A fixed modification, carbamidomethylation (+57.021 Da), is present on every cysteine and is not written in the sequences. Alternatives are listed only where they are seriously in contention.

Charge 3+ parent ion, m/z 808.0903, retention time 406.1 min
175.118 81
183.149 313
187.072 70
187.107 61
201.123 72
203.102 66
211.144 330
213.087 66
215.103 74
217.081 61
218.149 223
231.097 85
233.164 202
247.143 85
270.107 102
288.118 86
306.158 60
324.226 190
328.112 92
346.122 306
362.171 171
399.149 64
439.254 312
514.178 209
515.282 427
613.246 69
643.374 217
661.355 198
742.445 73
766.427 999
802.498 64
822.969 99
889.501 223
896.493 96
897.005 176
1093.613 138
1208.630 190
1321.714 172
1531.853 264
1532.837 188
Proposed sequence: ADTEDVFIPLLDGFFVKPAEAK
Match probability: 99%
Mods: none | Formula: C114H172N24O34 | Theoretical neutral mass: 2421.2468 Da | Precursor error: +0.9 ppm | Share of listed intensity explained: 89% | Protein match: Protein transport protein Sec24C (TRIADDRAFT_29202, B3S4Q3)
Marked peaks: 218.149 y2; 515.282 y5; 643.374 y6; 742.445 y7; 889.501 y8; 1093.613 y10; 1208.630 y11; 1321.714 y12; 661.355 y12²⁺; 1531.853 y14; 766.427 y14²⁺; 822.969 y15²⁺; 896.493 y16²⁺; 187.072 b2; 288.118 b3; 201.123 y2-NH3; 270.107 b3-H2O; 399.149 b4-H2O; 514.178 b5-H2O; 613.246 b6-H2O; 183.149 internal-IP-CO; 187.107 internal-DV-CO; 203.102 internal-TE-CO; 211.144 internal-IP; 213.087 internal-TE-H2O; 215.103 internal-DV; 217.081 internal-DT; 231.097 internal-TE; 247.143 internal-VF; 324.226 internal-IPL; 328.112 internal-DTE-H2O; 346.122 internal-DTE; 362.171 internal-DVF; 439.254 internal-PLLD

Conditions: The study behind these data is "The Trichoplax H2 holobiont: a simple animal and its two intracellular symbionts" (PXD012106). The analysed material came from Trichoplax sp. H2. The sample: material: whole animals. Digestion: trypsin. Fragment spectra were generated by HCD and measured on Q Exactive.